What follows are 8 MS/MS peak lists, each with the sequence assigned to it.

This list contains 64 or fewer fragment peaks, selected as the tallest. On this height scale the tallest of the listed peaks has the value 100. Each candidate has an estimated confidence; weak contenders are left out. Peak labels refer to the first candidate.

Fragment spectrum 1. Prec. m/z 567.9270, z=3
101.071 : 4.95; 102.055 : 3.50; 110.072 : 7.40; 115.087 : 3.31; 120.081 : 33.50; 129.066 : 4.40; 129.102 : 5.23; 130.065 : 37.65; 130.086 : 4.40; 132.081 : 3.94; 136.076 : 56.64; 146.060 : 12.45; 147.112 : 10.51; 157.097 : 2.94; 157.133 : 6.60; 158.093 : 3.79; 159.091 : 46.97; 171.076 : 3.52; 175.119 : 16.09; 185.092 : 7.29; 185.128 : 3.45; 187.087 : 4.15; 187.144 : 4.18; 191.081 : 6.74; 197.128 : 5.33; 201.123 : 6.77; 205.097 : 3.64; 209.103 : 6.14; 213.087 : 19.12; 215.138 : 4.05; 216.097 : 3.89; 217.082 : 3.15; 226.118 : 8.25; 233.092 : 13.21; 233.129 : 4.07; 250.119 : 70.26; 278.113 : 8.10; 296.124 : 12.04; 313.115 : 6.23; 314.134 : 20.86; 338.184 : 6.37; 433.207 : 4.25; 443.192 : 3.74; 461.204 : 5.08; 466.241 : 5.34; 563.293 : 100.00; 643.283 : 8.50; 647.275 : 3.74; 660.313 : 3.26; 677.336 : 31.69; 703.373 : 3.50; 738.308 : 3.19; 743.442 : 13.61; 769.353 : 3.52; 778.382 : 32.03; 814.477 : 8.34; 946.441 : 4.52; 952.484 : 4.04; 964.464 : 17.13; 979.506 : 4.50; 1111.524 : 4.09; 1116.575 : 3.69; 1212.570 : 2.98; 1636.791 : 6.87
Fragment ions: 175.119 is y1 +R, 338.184 is y2 +Y, 466.241 is y3 +Q, 563.293 is y4 +P, 677.336 is y5 +N, 778.382 is y6 +T, 964.464 is y7 +W, 1111.524 is y8 +F, 1212.570 is y9 +T, 278.113 is b2 +NY, 738.308 is b6, 158.093 is y1-NH3, 660.313 is y5-NH3, 250.119 is a2, 185.092 is internal PD-CO, 213.087 is internal PD, 216.097 is internal TN, 217.082 is internal DT, 226.118 is internal PQ, 296.124 is internal PDT-H2O, 314.134 is internal PDT, 461.204 is internal PDTF, 101.071 is imm. Q, 120.081 is imm. F, 136.076 is imm. Y, 159.091 is imm. W
Sequences that fit:
1. NYPDTFWTNPQYR (prob. 99%)
Chemical formula: C79H104N20O23 | Share of listed intensity explained: 68% | Stretches of unproven order: N1-Y2, P3-D4

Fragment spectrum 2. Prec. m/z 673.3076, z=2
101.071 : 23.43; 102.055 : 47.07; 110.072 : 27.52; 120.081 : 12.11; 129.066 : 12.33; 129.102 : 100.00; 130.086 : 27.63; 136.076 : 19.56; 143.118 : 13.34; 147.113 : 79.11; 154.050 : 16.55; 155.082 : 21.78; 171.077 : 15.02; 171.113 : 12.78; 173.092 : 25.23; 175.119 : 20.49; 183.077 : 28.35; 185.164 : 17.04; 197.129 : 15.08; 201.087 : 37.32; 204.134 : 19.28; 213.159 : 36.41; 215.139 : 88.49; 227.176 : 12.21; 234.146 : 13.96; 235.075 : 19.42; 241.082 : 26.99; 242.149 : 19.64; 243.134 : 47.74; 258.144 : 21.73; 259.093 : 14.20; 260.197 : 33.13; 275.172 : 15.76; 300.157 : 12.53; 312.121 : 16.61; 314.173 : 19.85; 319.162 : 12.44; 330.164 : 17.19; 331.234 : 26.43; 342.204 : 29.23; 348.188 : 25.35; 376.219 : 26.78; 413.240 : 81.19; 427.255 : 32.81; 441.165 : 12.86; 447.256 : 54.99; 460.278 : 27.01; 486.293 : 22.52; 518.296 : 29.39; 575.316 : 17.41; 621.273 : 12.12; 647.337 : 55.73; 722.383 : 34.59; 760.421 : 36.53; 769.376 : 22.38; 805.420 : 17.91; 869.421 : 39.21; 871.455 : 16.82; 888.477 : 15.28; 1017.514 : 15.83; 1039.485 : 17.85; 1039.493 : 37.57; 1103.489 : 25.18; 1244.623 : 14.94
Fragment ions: 147.113 is y1 +K, 275.172 is y2 +Q, 376.219 is y3 +T, 447.256 is y4 +A, 575.316 is y5 +Q, 722.383 is y6 +F, 869.421 is y7 +M(ox), 1103.489 is y9 +SM(ox), 243.134 is b2 +LE, 330.164 is b3 +S, 129.102 is y1-H2O, 130.086 is y1-NH3, 258.144 is y2-NH3, 805.420 is y7-CH4SO, 1039.485 is y9-CH4SO, 215.139 is a2, 101.071 is imm. Q, 102.055 is imm. E, 120.081 is imm. F
Sequences that fit:
1. LESM(ox)M(ox)FQATQK (prob. 99%)
Chemical formula: C56H92N14O20S2 | Share of listed intensity explained: 40% | Stretches of unproven order: L1-E2

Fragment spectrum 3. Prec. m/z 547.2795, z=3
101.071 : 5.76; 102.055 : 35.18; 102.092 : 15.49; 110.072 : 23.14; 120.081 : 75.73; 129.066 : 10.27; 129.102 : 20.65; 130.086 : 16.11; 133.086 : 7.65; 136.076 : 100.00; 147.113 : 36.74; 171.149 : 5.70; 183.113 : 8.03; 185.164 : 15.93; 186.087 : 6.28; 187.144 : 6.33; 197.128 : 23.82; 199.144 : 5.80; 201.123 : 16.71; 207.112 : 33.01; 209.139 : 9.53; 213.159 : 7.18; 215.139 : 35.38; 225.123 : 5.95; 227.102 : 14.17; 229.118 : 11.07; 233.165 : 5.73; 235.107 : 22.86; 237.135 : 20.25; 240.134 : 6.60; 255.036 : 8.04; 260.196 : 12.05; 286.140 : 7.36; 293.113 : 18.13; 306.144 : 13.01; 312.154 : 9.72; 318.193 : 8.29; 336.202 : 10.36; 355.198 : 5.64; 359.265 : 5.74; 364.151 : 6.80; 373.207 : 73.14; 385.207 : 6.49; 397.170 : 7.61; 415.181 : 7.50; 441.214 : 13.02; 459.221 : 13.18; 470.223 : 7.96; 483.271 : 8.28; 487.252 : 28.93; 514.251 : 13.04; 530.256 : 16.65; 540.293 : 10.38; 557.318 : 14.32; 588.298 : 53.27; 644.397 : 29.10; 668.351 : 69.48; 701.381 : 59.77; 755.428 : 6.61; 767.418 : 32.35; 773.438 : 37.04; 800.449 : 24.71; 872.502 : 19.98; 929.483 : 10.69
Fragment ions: 147.113 is y1 +K, 373.207 is y3 +PE, 487.252 is y4 +N, 588.298 is y5 +T, 701.381 is y6 +L, 800.449 is y7 +V, 929.483 is y8 +E, 129.102 is y1-H2O, 130.086 is y1-NH3, 355.198 is y3-H2O, 470.223 is y4-NH3, 286.140 is y5-NH3²⁺, 225.123 is b2-H2O, 312.154 is b3-H2O, 459.221 is b4-H2O, 530.256 is b5-H2O, 102.055 is a1, 215.139 is a2, 183.113 is internal IS-H2O, 185.164 is internal VL-CO, 201.123 is internal IS, 207.112 is internal SF-CO, 213.159 is internal VL, 227.102 is internal PE, 229.118 is internal EV, 235.107 is internal SF, 293.113 is internal YE, 306.144 is internal SFA, 364.151 is internal AYE, 120.081 is imm. F, 136.076 is imm. Y
Sequences that fit:
1. EISFAYEVLTNPEK (prob. 99%)
Chemical formula: C75H114N16O25 | Share of listed intensity explained: 63% | Stretches of unproven order: E1-Y6, P12-E13

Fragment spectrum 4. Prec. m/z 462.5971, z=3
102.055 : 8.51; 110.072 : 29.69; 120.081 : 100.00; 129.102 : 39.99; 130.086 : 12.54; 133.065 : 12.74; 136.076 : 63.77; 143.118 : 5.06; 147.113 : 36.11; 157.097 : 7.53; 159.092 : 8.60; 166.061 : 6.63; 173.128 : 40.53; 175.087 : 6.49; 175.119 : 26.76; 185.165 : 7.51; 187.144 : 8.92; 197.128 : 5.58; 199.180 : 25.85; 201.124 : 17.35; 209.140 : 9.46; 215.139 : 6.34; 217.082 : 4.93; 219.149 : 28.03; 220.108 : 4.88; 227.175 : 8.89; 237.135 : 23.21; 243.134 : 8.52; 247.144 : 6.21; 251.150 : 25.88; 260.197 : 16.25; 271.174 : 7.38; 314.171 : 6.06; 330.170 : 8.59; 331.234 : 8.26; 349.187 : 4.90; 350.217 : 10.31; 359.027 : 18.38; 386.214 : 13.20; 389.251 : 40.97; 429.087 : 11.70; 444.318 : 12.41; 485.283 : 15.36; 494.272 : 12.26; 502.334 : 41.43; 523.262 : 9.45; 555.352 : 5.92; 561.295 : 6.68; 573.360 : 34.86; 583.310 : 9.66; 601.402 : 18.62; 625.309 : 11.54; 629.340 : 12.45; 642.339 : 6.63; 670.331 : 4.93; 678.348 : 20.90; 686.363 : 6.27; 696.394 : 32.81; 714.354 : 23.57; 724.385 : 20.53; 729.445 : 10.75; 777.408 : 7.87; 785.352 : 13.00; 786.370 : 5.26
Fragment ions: 147.113 is y1 +K, 260.197 is y2 +I, 331.234 is y3 +A, 444.318 is y4 +L, 573.360 is y5 +E, 729.445 is y7 +GV, 237.135 is b2 +VH, 350.217 is b3 +L, 494.272 is b5 +SG, 714.354 is b7 +YG, 129.102 is y1-H2O, 130.086 is y1-NH3, 555.352 is y5-H2O, 209.140 is a2, 686.363 is a7, 314.171 is internal ELA, 102.055 is imm. E, 110.072 is imm. H, 136.076 is imm. Y
Sequences that fit:
1. VHLSGYGVELAIK (prob. 99%)
Chemical formula: C64H104N16O18 | Share of listed intensity explained: 34% | Stretches of unproven order: V1-H2, S4-G5

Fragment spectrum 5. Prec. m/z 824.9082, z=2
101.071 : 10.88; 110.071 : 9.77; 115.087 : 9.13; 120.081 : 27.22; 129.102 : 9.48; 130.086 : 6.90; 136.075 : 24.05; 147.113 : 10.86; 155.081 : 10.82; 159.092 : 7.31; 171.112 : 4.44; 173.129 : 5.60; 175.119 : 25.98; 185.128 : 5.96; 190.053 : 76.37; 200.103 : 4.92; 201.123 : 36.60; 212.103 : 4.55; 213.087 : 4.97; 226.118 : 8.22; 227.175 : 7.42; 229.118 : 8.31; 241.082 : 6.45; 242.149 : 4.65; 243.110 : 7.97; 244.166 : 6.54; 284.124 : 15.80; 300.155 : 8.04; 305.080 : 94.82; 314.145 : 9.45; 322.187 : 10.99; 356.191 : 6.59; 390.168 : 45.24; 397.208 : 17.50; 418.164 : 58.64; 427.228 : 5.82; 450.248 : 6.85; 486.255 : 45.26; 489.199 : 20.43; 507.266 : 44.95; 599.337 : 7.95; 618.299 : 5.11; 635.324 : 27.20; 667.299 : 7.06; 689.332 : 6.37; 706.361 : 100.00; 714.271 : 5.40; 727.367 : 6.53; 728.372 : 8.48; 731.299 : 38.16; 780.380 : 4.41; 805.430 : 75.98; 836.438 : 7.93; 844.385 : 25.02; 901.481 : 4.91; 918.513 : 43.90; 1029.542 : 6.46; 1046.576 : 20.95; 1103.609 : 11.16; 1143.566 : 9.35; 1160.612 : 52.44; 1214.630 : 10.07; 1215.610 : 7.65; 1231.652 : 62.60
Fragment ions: 175.119 is y1 +R, 322.187 is y2 +F, 450.248 is y3 +Q, 507.266 is y4 +G, 635.324 is y5 +Q, 706.361 is y6 +A, 805.430 is y7 +V, 918.513 is y8 +L, 1046.576 is y9 +Q, 1160.612 is y10 +N, 1231.652 is y11 +A, 190.053 is b1 +(ac)-M(ox), 305.080 is b2 +D, 418.164 is b3 +I, 489.199 is b4 +A, 731.299 is b6 +NQ, 844.385 is b7 +L, 618.299 is y5-NH3, 689.332 is y6-NH3, 901.481 is y8-NH3, 1029.542 is y9-NH3, 1214.630 is y11-NH3, 241.082 is b2-CH4SO, 667.299 is b6-CH4SO, 714.271 is b6-NH3, 390.168 is a3, 171.112 is internal VA, 185.128 is internal IA, 200.103 is internal AQ, 201.123 is internal DI-CO, 229.118 is internal DI, 242.149 is internal QL, 243.110 is internal NQ, 300.155 is internal DIA, 314.145 is internal ANQ, 356.191 is internal NQL, 427.228 is internal IANQ, 101.071 is imm. Q, 120.081 is imm. F
Sequences that fit:
1. (ac)-M(ox)DIANQLVAQGQFR (prob. 99%)
Chemical formula: C70H113N21O23S | Share of listed intensity explained: 79% | Stretches of unproven order: none

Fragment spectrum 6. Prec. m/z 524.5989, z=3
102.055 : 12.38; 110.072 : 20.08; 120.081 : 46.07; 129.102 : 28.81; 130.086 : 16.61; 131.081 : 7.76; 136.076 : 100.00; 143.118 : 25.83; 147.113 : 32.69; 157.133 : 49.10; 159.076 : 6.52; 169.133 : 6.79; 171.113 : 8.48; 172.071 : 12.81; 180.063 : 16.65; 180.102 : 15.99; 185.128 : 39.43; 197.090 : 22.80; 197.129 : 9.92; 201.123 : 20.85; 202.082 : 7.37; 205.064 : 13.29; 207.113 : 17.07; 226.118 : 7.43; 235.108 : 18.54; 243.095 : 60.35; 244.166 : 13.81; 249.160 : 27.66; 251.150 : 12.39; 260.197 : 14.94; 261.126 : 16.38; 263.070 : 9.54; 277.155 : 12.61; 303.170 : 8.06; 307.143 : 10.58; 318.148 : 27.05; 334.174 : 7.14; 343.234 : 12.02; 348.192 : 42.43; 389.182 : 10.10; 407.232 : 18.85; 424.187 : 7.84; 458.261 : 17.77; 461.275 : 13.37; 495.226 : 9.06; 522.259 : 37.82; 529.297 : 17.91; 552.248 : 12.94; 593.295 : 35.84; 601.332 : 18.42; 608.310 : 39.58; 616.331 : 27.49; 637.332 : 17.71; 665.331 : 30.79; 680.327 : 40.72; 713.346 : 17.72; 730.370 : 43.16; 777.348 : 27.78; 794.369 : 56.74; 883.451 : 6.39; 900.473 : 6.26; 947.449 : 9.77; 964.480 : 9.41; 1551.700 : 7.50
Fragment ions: 147.113 is y1 +K, 260.197 is y2 +L, 407.232 is y3 +M(ox), 522.259 is y4 +D, 593.295 is y5 +A, 680.327 is y6 +S, 794.369 is y7 +N, 964.480 is y9 +GL, 185.128 is b2 +IA, 348.192 is b3 +Y, 461.275 is b4 +L, 608.310 is b5 +M(ox), 665.331 is b6 +G, 129.102 is y1-H2O, 130.086 is y1-NH3, 343.234 is y3-CH4SO, 458.261 is y4-CH4SO, 529.297 is y5-CH4SO, 616.331 is y6-CH4SO, 730.370 is y7-CH4SO, 777.348 is y7-NH3, 900.473 is y9-CH4SO, 947.449 is y9-NH3, 601.332 is b6-CH4SO, 157.133 is a2, 131.081 is internal SA-CO, 143.118 is internal GL-CO, 159.076 is internal SA, 171.113 is internal GL, 202.082 is internal NS, 205.064 is internal M(ox)G, 207.113 is internal AY-CO, 235.108 is internal AY, 249.160 is internal YL-CO, 261.126 is internal LM(ox), 263.070 is internal DM(ox), 277.155 is internal YL, 318.148 is internal LM(ox)G, 424.187 is internal YLM(ox), 495.226 is internal AYLM(ox), 136.076 is imm. Y
Sequences that fit:
1. IAYLM(ox)GLNSADM(ox)LK (prob. 99%)
Chemical formula: C68H114N16O22S2 | Share of listed intensity explained: 73% | Stretches of unproven order: I1-A2

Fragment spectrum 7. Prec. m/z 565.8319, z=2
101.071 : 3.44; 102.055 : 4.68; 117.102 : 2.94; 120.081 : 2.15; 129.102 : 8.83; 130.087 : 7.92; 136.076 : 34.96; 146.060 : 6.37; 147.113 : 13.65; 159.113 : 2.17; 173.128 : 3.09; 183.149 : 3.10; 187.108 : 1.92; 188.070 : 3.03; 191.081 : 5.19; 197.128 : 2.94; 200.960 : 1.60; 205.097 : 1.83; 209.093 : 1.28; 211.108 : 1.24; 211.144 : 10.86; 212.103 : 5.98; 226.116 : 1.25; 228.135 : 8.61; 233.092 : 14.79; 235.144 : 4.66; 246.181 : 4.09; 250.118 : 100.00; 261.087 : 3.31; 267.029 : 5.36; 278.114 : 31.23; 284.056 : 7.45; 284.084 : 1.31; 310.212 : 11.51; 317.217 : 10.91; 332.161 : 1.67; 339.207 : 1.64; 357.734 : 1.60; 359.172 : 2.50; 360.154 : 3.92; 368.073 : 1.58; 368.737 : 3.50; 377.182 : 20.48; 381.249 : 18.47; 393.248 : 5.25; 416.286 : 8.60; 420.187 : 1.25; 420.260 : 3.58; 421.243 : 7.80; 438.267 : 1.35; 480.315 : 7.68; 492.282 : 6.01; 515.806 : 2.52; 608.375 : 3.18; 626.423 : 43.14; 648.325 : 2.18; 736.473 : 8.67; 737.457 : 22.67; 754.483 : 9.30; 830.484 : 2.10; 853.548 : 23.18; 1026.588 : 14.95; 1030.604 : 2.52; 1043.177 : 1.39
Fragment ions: 147.113 is y1 +K, 246.181 is y2 +V, 317.217 is y3 +A, 416.286 is y4 +V, 626.423 is y6 +PL, 754.483 is y7 +Q, 853.548 is y8 +V, 278.114 is b2 +NY, 377.182 is b3 +V, 129.102 is y1-H2O, 130.087 is y1-NH3, 737.457 is y7-NH3, 261.087 is b2-NH3, 359.172 is b3-H2O, 360.154 is b3-NH3, 250.118 is a2, 183.149 is internal PL-CO, 211.144 is internal PL, 226.116 is internal QP, 228.135 is internal VQ, 310.212 is internal PLV, 381.249 is internal PLVA, 438.267 is internal VQPL, 480.315 is internal PLVAV, 101.071 is imm. Q, 136.076 is imm. Y
Sequences that fit:
1. NYVQPLVAVK (prob. 99%)
Chemical formula: C53H87N13O14 | Share of listed intensity explained: 73% | Stretches of unproven order: N1-Y2, P5-L6

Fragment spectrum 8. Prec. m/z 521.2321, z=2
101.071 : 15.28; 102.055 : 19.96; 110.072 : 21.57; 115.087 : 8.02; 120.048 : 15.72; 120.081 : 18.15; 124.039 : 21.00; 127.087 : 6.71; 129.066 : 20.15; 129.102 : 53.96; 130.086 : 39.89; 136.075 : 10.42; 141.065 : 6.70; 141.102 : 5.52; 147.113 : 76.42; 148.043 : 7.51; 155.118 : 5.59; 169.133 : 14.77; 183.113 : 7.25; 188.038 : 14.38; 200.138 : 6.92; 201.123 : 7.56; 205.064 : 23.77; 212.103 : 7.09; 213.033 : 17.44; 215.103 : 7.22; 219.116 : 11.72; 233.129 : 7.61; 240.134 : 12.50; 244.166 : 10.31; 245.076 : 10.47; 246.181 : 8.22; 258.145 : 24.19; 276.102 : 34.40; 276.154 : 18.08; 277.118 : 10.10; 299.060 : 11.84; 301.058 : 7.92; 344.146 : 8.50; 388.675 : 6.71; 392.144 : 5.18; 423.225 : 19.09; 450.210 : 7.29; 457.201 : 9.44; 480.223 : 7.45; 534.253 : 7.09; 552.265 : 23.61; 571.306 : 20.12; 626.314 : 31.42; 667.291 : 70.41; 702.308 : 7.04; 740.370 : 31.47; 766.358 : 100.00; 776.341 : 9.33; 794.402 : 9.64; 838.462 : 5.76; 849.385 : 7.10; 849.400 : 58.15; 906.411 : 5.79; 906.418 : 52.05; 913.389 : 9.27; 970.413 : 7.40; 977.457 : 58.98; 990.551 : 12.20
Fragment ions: 147.113 is y1 +K, 276.154 is y2 +E, 423.225 is y3 +F, 552.265 is y4 +E, 667.291 is y5 +D, 766.358 is y6 +V, 913.389 is y7 +M(ox), 457.201 is y7²⁺, 970.413 is y8 +G, 129.066 is b2 +AG, 276.102 is b3 +M(ox), 129.102 is y1-H2O, 130.086 is y1-NH3, 258.145 is y2-H2O, 534.253 is y4-H2O, 849.400 is y7-CH4SO, 906.418 is y8-CH4SO, 212.103 is b3-CH4SO, 702.308 is b7-CH4SO, 101.071 is a2, 205.064 is internal GM(ox), 215.103 is internal VD, 245.076 is internal DE, 277.118 is internal EF, 344.146 is internal VDE, 392.144 is internal DEF, 102.055 is imm. E, 120.081 is imm. F
Sequences that fit:
1. AGM(ox)VDEFEK (prob. 99%)
Chemical formula: C44H68N10O17S | Share of listed intensity explained: 62% | Stretches of unproven order: none

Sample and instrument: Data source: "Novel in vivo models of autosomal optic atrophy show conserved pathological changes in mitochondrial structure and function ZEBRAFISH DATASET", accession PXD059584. organism=Danio rerio. The enzyme used for digestion was trypsin. Spectra from Q Exactive. Charge deconvolution was applied to those fragments whose charge was readable.